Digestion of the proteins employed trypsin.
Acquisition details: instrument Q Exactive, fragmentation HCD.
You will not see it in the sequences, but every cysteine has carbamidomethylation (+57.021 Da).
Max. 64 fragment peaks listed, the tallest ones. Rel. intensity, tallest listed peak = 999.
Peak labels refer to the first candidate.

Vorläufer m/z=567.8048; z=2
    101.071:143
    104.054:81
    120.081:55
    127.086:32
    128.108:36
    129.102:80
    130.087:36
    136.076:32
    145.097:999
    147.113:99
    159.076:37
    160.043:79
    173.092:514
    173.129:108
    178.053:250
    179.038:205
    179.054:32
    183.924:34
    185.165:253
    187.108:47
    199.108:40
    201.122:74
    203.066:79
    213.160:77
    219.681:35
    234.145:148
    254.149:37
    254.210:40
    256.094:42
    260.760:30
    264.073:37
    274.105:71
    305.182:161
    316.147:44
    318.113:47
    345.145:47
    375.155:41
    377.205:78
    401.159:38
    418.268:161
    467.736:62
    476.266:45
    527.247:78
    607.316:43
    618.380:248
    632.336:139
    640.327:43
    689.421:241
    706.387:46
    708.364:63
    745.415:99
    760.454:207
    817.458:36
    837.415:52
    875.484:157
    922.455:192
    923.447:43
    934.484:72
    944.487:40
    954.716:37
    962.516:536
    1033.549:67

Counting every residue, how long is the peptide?
Length: 12 residues.

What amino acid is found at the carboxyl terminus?
K = lysine.

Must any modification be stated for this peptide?
The answer is no.

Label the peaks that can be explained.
[(129.10, "y1-18"), (130.09, "y1-17"), (145.10, "a2"), (147.11, "y1"), (159.08, "int(AS)"), (173.09, "b2"), (173.13, "int(SI-28)"), (201.12, "int(SI)"), (203.07, "int(SD)"), (234.15, "y2"), (256.09, "int(ASD-18)"), (274.11, "int(ASD)"), (305.18, "y3"), (375.16, "b4"), (418.27, "y4"), (618.38, "y6"), (689.42, "y7"), (760.45, "y8"), (875.48, "y9"), (962.52, "y10"), (1033.55, "y11")]

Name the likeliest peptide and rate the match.
TASDAASILASK [99%]